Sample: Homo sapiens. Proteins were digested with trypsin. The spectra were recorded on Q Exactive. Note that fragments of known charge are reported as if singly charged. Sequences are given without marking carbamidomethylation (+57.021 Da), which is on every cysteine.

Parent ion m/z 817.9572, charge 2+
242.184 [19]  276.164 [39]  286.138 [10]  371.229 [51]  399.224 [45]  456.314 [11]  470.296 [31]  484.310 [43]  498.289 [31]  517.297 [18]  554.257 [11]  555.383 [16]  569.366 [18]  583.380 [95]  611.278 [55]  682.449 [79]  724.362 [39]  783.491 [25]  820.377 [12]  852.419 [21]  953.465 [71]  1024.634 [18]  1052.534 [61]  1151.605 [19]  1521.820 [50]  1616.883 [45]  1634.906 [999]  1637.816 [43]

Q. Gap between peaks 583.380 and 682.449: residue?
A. With a residue mass of 99.068, valine (V) matches the gap of 99.069.

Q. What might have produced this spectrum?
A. IKELVVTQLGYDTR - near certain, 99%

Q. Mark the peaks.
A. 242.184 b2 | 276.164 y2 | 371.229 b3 | 456.314 a4 | 470.296 int KELV | 484.310 b4 | 554.257 y4 | 555.383 a5 | 583.380 b5 | 611.278 y5 | 682.449 b6 | 724.362 y6 | 783.491 b7 | 852.419 y7 | 953.465 y8 | 1024.634 b9 | 1052.534 y9 | 1151.605 y10 | 1521.820 y13 | 1634.906 p

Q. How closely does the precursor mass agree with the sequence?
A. Theoretical m/z 817.9592; mass error -2.5 ppm.